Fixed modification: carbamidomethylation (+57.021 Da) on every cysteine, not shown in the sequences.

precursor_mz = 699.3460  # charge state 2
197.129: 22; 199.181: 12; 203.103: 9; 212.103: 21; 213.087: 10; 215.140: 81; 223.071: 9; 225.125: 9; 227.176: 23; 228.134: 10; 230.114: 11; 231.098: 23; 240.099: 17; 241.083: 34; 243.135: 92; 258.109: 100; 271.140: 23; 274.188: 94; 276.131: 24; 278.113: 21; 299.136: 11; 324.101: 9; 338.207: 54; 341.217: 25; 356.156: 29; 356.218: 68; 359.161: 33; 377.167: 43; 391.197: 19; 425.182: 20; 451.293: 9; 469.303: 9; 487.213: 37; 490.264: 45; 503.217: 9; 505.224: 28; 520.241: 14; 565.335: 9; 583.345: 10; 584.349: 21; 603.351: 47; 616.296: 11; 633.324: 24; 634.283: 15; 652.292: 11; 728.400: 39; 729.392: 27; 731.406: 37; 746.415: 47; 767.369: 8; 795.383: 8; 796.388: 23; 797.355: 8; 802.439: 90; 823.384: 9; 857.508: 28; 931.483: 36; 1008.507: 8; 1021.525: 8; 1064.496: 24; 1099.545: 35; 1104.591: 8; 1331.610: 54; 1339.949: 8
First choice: EILLNYFQTEQ (90%)
Calculated monoisotopic mass: 1396.6874 Da; Matched intensity: 54%; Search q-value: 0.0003; Measured neutral mass: 1396.677 Da; Order not shown by the fragments: E1-I2, T9-Q11
Peak labels: internal IL-CO at 199.18, internal TE-CO at 203.10, internal QT-H2O at 212.10, internal TE-H2O at 213.09, a2 at 215.14, b2-H2O at 225.13, internal IL at 227.18, internal LN at 228.13, internal QT at 230.11, internal TE at 231.10, b2 at 243.14, y2-H2O at 258.11, internal NY at 278.11, b3-H2O at 338.21, internal LLN at 341.22, b3 at 356.22, y3-H2O at 359.16, y3 at 377.17, internal LNY at 391.20, internal NYF at 425.18, b4-H2O at 451.29, b4 at 469.30, y4-H2O at 487.21, y4 at 505.22, b5-H2O at 565.34, b5 at 583.35, y5-H2O at 634.28, y5 at 652.29, b6-H2O at 728.40, b6-NH3 at 729.39, b6 at 746.42, y6-H2O at 797.36, b8 at 1021.53, b9-H2O at 1104.59

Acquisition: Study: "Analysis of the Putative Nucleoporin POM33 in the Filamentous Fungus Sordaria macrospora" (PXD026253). Sample organism: Sordaria macrospora. Experimental condition: material: mycelium; medium: biomalt maize medium (BMM), liquid; time: 3 days growth; extract: anti-TagRFP-T pulldown, in-gel tryptic digest. The digestion used trypsin. Data were collected on Q Exactive HF. Fragment m/z values are singly charged equivalents where a charge could be assigned, and as recorded otherwise.